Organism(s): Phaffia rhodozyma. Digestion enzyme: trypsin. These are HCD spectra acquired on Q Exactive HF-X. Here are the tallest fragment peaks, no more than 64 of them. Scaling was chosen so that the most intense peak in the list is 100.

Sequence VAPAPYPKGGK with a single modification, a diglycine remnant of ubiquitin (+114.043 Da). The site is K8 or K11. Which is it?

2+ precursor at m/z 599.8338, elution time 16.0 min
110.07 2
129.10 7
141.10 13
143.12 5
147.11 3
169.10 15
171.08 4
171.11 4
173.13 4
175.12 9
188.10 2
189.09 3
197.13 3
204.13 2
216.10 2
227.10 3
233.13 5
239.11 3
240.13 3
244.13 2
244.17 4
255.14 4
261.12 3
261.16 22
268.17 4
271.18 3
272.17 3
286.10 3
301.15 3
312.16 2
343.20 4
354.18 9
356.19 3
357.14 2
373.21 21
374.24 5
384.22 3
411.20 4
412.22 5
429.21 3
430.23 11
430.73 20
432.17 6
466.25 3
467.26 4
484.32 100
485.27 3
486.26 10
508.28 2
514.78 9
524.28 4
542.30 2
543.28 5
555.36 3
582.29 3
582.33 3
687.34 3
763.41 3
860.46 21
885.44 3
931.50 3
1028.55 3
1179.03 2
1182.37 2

y1 at 147.11 and y2 at 204.13: consistent with K8, not with K11. K8 bears the modification, and the peptide is VAPAPYPK(+114.04)GGK.

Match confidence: confident
Interpreted peaks:
147.11: y1
204.13: y2
261.16: y3
763.41: y6
860.46: y7
430.73: y7++
931.50: y8
466.25: y8++
1028.55: y9
514.78: y9++
171.11: b2
268.17: b3
129.10: y1-H2O
244.13: y3-NH3
143.12: a2
240.13: internal APA
429.21: internal PAPY